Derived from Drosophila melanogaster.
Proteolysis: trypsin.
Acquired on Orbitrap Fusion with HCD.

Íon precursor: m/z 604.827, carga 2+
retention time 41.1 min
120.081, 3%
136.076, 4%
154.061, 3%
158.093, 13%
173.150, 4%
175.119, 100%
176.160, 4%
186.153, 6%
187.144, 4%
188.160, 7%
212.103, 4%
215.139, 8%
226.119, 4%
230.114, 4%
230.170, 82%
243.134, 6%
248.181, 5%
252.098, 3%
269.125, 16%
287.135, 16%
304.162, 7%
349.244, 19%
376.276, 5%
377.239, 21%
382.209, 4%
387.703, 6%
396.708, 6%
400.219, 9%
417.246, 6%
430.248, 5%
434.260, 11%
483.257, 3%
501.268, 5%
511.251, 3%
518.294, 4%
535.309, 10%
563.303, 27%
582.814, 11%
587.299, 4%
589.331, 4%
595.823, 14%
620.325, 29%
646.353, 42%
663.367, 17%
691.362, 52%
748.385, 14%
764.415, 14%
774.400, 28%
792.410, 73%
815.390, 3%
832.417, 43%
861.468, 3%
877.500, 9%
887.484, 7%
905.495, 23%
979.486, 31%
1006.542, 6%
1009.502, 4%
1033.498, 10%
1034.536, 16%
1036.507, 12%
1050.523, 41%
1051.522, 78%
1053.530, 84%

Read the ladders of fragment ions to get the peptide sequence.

The neutral mass calculated from the precursor m/z 604.827 and charge 2+ is 1207.639 Da.

With water plus a proton (19.018) as the starting point, the y ladder from the C-terminus reads:
y1 175.119: +156.101 = R
y2 304.162: +129.043 = E
y3 417.246: +113.084 = L/I
y4 518.294: +101.048 = T
y5 589.331: +71.037 = A
y6 646.353: +57.022 = G
y 832.417: +186.064 = a gap that could be W, or A + D, or E + G
From the last y ion to the whole peptide (MH+): 376.23 = F with the terminal +229.16

In the b series, reading runs from the N-terminus and begins at a proton (1.007):
b1 377.239: +376.232 = F with the terminal +229.16
b2 434.260: +57.021 = G
b3 563.303: +129.043 = E
b4 620.325: +57.022 = G
b5 691.362: +71.037 = A
b6 792.410: +101.048 = T
b7 905.495: +113.085 = L/I
b8 1034.536: +129.041 = E
Taking water and the last b ion from MH+ leaves 156.10 = R

Peptide matched to the spectrum: (+229.16)-FGEGATLER, computed mass 1207.640 Da. Telling L from I takes more than these masses.

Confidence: firm, 99%
Peak annotations: 175.119 y1; 230.170 cleaved tag; 792.410 b6; 691.362 b5; 832.417 y8; 646.353 y6; 620.325 b4; 774.400 b6-H2O; 563.303 b3; 905.495 b7; 377.239 b1; 349.244 a1; 663.367 a5; 1034.536 b8; 287.135 y2-NH3; 764.415 a6; 595.823 prec-H2O++; 158.093 y1-NH3; 434.260 b2; 535.309 a3; 400.219 y3-NH3; 877.500 a7; 215.139 int(TL); 887.484 b7-H2O; 304.162 y2; 243.134 int(LE); 1006.542 a8; 417.246 y3; 501.268 y4-NH3; 518.294 y4; 187.144 int(TL-CO); 589.331 y5; 230.114 int(GAT); 212.103 int(GAT-H2O); 815.390 y8-NH3; 120.081 imm(F)